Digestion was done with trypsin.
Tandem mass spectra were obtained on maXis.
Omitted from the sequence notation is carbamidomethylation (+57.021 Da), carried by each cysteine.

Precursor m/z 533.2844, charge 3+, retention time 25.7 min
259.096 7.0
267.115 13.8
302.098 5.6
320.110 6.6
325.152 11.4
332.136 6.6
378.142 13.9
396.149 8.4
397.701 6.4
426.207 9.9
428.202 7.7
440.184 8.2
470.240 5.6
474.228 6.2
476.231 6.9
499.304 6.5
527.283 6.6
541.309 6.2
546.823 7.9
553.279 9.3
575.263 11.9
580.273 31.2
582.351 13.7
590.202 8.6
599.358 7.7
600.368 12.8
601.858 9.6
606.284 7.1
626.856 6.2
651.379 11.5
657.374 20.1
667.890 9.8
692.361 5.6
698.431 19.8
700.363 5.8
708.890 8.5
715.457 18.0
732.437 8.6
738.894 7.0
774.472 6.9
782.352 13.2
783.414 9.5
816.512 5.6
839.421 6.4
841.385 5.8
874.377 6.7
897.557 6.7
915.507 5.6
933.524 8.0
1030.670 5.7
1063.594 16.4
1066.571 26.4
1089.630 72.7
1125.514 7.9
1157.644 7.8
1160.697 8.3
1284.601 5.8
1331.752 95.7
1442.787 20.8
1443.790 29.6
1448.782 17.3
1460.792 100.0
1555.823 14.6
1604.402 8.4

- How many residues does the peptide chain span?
  Residues: 14.

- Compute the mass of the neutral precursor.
  From (m/z − 1.00728) × 3 we get 1596.831 Da.

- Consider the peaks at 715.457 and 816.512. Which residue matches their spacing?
  For a gap of 101.055, the match is threonine (T), with residue mass 101.048.

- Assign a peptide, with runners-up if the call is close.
  HEEIAMATVTALRR
Reliability: very likely

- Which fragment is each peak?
  b(3)-18 = 378.142; b(3) = 396.149; parent-18^3+ = 527.283; b(5) = 580.273; y(5)-17 = 599.358; y(11)^2+ = 601.858; y(12)-18^2+ = 657.374; y(6)-17 = 698.431; y(6) = 715.457; b(7) = 782.352; y(7) = 816.512; y(10) = 1089.630; y(12) = 1331.752; y(13)-18 = 1442.787; y(13)-18 13C = 1443.790; y(13) = 1460.792

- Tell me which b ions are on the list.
  b3, b5 and b7.